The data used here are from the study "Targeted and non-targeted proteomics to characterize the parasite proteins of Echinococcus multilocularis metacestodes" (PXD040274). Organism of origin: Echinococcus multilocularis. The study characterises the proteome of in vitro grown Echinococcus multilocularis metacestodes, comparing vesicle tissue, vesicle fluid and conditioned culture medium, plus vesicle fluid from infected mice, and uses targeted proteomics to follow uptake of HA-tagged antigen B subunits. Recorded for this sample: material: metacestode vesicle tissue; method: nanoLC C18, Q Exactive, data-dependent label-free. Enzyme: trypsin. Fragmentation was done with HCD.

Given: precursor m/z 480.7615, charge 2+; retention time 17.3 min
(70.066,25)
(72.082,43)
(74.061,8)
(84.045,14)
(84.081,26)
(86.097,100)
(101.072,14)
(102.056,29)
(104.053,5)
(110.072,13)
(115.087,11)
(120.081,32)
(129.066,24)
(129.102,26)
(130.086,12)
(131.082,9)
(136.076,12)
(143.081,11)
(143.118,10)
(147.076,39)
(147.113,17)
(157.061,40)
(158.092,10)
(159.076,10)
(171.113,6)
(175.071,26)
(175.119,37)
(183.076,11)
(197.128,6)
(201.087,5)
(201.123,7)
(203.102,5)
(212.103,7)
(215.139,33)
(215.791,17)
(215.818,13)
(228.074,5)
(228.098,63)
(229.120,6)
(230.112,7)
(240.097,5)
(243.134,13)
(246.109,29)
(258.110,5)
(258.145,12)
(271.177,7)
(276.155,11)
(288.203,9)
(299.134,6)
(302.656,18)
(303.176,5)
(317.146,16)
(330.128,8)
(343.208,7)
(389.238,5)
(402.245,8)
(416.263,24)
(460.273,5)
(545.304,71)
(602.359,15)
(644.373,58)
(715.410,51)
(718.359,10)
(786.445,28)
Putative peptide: SSAAVEQLR (prob. 99%)
Calculated mass: 959.5036 Da
Matched intensity: 66%
Cleavages seen: 7 of 8
Protein: Tropomyosin (EmuJ_000943600, A0A068YHD3)
Taxon: Echinococcus multilocularis
Observed mass: 959.508 Da
Order not fixed by the main ion series: none
Peaks accounted for: imm(L/I) = 86.097, y4 = 545.304, b3-H2O = 228.098, y5 = 644.373, y6 = 715.410, imm(V) = 72.082, b2-H2O = 157.061, a2 = 147.076, y1 = 175.119, imm(E) = 102.056, b3 = 246.109, y7 = 786.445, b2 = 175.071, y3 = 416.263, b4 = 317.146, imm(Q) = 101.072, imm(E-H2O) = 84.045, int. AA-CO = 115.087, int. AA = 143.081, int. SA = 159.076, int. AV-CO = 143.118, y1-NH3 = 158.092, int. SA-CO = 131.082, y2 = 288.203, int. VE-CO = 201.123, int. SAA = 230.112, y2-NH3 = 271.177, int. SAA-H2O = 212.103, int. AV = 171.113, int. VE = 229.120, b4-H2O = 299.134, int. EQ = 258.110, int. EQ-H2O = 240.097